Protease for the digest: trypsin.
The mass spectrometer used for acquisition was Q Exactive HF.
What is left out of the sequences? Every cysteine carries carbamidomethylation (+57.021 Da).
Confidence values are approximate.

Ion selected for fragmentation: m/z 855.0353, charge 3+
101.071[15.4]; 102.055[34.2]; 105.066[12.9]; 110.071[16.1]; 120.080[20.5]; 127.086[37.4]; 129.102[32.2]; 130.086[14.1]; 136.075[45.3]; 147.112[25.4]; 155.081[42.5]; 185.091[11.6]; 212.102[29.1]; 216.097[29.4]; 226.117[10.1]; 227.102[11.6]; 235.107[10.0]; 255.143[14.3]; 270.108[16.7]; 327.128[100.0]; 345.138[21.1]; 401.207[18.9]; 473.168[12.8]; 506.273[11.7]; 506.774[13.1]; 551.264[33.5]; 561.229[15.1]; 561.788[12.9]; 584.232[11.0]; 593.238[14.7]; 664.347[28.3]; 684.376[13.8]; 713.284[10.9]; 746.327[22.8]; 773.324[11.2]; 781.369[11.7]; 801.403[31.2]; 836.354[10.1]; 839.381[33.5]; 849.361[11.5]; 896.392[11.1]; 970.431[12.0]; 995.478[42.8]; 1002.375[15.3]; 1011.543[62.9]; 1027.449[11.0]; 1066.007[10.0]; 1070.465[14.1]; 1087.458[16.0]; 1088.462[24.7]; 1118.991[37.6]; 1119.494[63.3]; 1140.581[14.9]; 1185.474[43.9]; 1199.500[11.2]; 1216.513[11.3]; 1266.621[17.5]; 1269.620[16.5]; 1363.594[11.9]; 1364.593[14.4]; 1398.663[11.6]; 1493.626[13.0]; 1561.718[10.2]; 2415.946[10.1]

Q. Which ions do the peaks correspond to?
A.
* 147.112 = y1
* 551.264 = y5
* 664.347 = y6
* 801.403 = y7
* 401.207 = y7²⁺
* 1011.543 = y9
* 506.273 = y9²⁺
* 1140.581 = y10
* 1269.620 = y11
* 1398.663 = y12
* 1561.718 = y13
* 781.369 = y13²⁺
* 896.392 = y15²⁺
* 1070.465 = y18²⁺
* 1118.991 = y19²⁺
* 155.081 = b2
* 212.102 = b3
* 327.128 = b4
* 1002.375 = b10
* 129.102 = y1-H2O
* 130.086 = y1-NH3
* 561.788 = y10-H2O²⁺
* 127.086 = a2
* 849.361 = precursor-NH3³⁺
* 185.091 = int(PS)
* 227.102 = int(EP)
* 270.108 = int(PGD)
* 561.229 = int(PSNFD)
* 102.055 = imm E
* 110.071 = imm H
* 120.080 = imm F
* 136.075 = imm Y
* 506.774 = y9²⁺ iso1
* 1119.494 = y19²⁺ iso1

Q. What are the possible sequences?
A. GPGDPSNFDDYEEEPLHISSTEK - 0.90

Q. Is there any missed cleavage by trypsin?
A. Missed sites: 0.

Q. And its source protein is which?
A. cAMP-dependent protein kinase (LOC116293512, A0A6P8HVZ2, Actinia tenebrosa), residues 320 to 342.

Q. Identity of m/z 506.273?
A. You are looking at y9²⁺ at m/z 506.273, which corresponds to the last 9 residues (PLHISSTEK), charge 2+.

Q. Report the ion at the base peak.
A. m/z 327.128 corresponds to b4, i.e. the first 4 residues (GPGD), charge 1+.